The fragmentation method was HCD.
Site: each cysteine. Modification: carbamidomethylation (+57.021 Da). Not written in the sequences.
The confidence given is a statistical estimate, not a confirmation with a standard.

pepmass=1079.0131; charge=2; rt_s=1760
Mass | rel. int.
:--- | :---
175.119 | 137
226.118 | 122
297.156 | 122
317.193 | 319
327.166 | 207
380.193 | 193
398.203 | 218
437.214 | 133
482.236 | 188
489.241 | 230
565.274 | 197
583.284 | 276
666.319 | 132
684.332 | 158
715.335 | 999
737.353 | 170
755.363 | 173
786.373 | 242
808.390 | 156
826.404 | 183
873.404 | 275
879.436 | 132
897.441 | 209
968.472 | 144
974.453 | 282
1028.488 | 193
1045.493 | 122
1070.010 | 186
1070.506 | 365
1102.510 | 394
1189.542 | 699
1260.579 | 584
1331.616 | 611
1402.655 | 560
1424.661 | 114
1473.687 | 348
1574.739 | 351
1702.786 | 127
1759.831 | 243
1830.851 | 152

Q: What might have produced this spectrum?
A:
  TPGAAGGATAAAASGATSAPEGDAAR (very strong)

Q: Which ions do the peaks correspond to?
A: 175.119 [y1], 226.118 [int(PGA)], 297.156 [int(PGAA)], 317.193 [y3], 327.166 [b4], 380.193 [b5-H2O], 398.203 [b5], 437.214 [b6-H2O], 489.241 [y5], 565.274 [b8-H2O], 583.284 [b8], 684.332 [b9], 715.335 [y7], 737.353 [y17(2+)], 755.363 [b10], 786.373 [y8], 808.390 [b11-H2O], 826.404 [b11], 873.404 [y9], 879.436 [b12-H2O], 897.441 [b12], 968.472 [b13], 974.453 [y10], 1028.488 [y25(2+)], 1045.493 [y11], 1070.010 [precursor-H2O(2+)], 1070.506 [precursor-NH3(2+)], 1102.510 [y12], 1189.542 [y13], 1260.579 [y14], 1331.616 [y15], 1402.655 [y16], 1473.687 [y17], 1574.739 [y18], 1702.786 [y20], 1759.831 [y21], 1830.851 [y22]

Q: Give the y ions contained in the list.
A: y1, y3, y5, y7, y8, y9, y10, y11, y12, y13, y14, y15, y16, y17, y18, y20, y21, y22 and y25.